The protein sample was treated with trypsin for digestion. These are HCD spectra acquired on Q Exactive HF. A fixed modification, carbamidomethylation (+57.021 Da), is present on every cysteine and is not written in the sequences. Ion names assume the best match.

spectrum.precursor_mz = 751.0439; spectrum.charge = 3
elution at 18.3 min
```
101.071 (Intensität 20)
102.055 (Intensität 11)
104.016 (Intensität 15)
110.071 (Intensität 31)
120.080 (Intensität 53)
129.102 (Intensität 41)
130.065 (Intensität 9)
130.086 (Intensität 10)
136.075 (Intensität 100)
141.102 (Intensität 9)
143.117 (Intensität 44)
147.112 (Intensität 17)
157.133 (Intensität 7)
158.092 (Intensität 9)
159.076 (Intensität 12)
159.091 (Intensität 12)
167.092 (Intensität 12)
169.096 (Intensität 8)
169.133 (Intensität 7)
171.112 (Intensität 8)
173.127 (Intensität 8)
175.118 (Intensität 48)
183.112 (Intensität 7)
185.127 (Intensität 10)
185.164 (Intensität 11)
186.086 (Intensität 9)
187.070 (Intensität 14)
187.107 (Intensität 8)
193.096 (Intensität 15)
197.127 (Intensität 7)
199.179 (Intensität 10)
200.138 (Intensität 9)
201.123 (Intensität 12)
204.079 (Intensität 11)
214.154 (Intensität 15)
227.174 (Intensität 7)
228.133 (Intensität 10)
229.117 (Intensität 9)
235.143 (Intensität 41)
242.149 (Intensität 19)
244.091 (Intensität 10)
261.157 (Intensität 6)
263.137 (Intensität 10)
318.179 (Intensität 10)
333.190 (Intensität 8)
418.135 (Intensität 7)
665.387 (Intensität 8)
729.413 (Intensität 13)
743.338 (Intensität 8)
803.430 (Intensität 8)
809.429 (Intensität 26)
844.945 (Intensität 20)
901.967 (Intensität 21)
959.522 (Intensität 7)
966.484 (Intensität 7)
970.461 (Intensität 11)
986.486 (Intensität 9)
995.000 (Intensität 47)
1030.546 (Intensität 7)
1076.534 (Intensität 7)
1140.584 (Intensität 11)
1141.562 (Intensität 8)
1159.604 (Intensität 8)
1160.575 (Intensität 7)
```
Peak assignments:
y1: 175.118
y12^2: 665.387
y13^2: 729.413
y14^2: 809.429
y15^2: 844.945
y16^2: 901.967
y17^2: 966.484
y18^2: 995.000
y19^2: 1076.534
b2: 263.137
y1-17: 158.092
y18-17^2: 986.486
a2: 235.143
int. AL-28: 157.133
int. AS: 159.076
int. AL: 185.127
int. NA: 186.086
int. GE: 187.070
int. EN: 244.091
int. LF: 261.157
Imm-Q: 101.071
Imm-E: 102.055
Imm-F: 120.080
Imm-Y: 136.075
Putative peptide: VYGENACQALFASRPEAIVR - 90%
Backbone bonds with an ion: 9 of 19